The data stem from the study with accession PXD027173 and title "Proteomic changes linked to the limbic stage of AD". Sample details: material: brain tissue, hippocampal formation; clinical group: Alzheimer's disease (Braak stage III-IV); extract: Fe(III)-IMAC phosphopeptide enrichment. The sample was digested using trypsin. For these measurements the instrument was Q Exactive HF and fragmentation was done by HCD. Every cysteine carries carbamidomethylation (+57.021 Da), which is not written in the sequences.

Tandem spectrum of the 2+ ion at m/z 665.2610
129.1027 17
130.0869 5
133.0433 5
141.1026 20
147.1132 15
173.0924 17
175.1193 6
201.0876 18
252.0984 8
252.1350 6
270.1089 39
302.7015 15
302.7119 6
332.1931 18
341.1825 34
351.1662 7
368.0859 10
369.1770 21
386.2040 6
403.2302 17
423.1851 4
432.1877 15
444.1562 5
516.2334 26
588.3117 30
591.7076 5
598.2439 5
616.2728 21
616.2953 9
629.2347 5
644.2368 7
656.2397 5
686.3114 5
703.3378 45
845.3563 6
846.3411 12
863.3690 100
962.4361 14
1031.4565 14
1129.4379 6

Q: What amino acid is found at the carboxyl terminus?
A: That is lysine (K).

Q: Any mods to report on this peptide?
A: Yes. Modification list: phosphorylation on S3.

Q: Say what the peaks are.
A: y1 (147.1132), y3 (332.1931), y4 (403.2302), y6 (588.3117), y7 (703.3378), y8 (863.3690), y8++ (432.1877), y9 (962.4361), y10 (1129.4379), b2 (201.0876), b3 (368.0859), y1-H2O (129.1027), y1-NH3 (130.0869), y4-NH3 (386.2040), y7-NH3 (686.3114), y8-H2O (845.3563), y8-NH3 (846.3411), y8-H2O++ (423.1851), y10-H3PO4 (1031.4565), y10-H3PO4++ (516.2334), b3-H3PO4 (270.1089), b4-H3PO4 (369.1770), b6-H3PO4 (644.2368), a2 (173.0924), p-H3PO4++ (616.2728), imm(C(cam)) (133.0433)

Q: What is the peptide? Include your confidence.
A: AES[Phospho]VCDGQAGQK, 0.99

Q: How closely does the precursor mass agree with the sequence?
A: The error is +0.5 ppm, given a calculated m/z of 665.2607.

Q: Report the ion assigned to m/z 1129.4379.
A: The signal at m/z 1129.4379 is annotated y10: the last 10 residues (SVCDGQAGQK), charge 1+.

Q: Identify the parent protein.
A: Isoform 2 of Breast carcinoma-amplified sequence 1 (BCAS1, O75363-2), residues 313 to 324.